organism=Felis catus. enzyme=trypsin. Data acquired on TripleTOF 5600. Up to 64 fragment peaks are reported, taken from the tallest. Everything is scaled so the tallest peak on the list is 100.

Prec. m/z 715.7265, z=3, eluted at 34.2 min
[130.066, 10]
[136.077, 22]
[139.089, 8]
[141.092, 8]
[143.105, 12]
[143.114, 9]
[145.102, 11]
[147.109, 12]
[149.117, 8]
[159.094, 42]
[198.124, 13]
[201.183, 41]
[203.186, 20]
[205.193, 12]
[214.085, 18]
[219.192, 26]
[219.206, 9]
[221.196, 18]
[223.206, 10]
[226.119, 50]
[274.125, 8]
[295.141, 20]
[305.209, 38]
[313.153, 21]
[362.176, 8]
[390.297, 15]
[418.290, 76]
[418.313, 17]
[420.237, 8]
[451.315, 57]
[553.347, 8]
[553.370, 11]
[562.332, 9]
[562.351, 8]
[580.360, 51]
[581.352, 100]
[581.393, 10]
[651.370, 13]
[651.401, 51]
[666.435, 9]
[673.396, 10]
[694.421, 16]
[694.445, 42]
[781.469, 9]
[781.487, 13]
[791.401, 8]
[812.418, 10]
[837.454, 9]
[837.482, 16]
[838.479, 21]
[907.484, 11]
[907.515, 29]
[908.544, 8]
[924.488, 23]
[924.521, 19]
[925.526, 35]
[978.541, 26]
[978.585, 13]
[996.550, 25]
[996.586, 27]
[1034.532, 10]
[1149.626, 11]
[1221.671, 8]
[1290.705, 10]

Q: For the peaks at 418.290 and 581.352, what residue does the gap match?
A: It works out to 163.062, which fits tyrosine (Y) (residue mass 163.063).

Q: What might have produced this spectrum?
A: (itraq8)-IYISGSAPQSWAEK(itraq8), very strong

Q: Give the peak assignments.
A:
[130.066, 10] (n/a)
[136.077, 22] (immonium Y)
[139.089, 8] (n/a)
[141.092, 8] (n/a)
[143.105, 12] (n/a)
[143.114, 9] (n/a)
[145.102, 11] (n/a)
[147.109, 12] (n/a)
[149.117, 8] (n/a)
[159.094, 42] (immonium W)
[198.124, 13] (internal-PQ-CO)
[201.183, 41] (n/a)
[203.186, 20] (n/a)
[205.193, 12] (n/a)
[214.085, 18] (n/a)
[219.192, 26] (n/a)
[219.206, 9] (n/a)
[221.196, 18] (n/a)
[223.206, 10] (n/a)
[226.119, 50] (internal-PQ)
[274.125, 8] (n/a)
[295.141, 20] (n/a)
[305.209, 38] (whole tag)
[313.153, 21] (n/a)
[362.176, 8] (n/a)
[390.297, 15] (a1)
[418.290, 76] (b1)
[418.313, 17] (n/a)
[420.237, 8] (n/a)
[451.315, 57] (y1)
[553.347, 8] (n/a)
[553.370, 11] (a2)
[562.332, 9] (n/a)
[562.351, 8] (y2-H2O)
[580.360, 51] (y2)
[581.352, 100] (b2)
[581.393, 10] (n/a)
[651.370, 13] (n/a)
[651.401, 51] (y3)
[666.435, 9] (n/a)
[673.396, 10] (n/a)
[694.421, 16] (n/a)
[694.445, 42] (b3)
[781.469, 9] (b4)
[781.487, 13] (n/a)
[791.401, 8] (n/a)
[812.418, 10] (n/a)
[837.454, 9] (n/a)
[837.482, 16] (y4)
[838.479, 21] (n/a)
[907.484, 11] (y5-NH3)
[907.515, 29] (b6-H2O)
[908.544, 8] (n/a)
[924.488, 23] (n/a)
[924.521, 19] (y5)
[925.526, 35] (b6)
[978.541, 26] (b7-H2O)
[978.585, 13] (n/a)
[996.550, 25] (b7)
[996.586, 27] (n/a)
[1034.532, 10] (n/a)
[1149.626, 11] (y7)
[1221.671, 8] (b9)
[1290.705, 10] (b10-H2O)

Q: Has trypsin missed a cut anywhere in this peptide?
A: There are none.

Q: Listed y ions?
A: y1, y2, y3, y4, y5 and y7.

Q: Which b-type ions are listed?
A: b1, b2, b3, b4, b6, b7 and b9.